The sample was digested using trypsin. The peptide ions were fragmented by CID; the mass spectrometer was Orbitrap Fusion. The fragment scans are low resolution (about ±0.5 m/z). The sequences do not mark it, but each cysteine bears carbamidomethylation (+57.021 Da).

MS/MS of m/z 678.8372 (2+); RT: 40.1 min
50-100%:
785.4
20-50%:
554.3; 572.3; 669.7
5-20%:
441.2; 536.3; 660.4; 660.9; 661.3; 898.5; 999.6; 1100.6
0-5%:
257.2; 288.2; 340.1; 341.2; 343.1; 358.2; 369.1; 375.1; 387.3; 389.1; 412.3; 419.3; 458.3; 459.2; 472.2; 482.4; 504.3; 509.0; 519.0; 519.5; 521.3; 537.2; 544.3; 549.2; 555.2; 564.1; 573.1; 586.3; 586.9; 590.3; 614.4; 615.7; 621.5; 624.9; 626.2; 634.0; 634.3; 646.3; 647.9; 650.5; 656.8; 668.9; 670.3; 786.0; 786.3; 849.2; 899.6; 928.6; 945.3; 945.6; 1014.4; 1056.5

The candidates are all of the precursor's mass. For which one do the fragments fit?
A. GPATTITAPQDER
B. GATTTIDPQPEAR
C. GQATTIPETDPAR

Answer: C
Count the b and y ions that match: 3 for A, 6 for B and 14 for C.

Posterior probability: 99%
Matched peaks: 343.1 (y3 +PAR), 458.3 (y4 +D), 785.4 (y7 +PET), 898.5 (y8 +I), 999.6 (y9 +T), 1100.6 (y10 +T), 586.3 (y11++ +A), 257.2 (b3 +GQA), 459.2 (b5 +TT), 572.3 (b6 +I), 1014.4 (b10), 340.1 (b4-H2O), 554.3 (b6-H2O), 544.3 (a6), 669.7 (precursor-H2O++), 555.2 (b6-H2O 13C)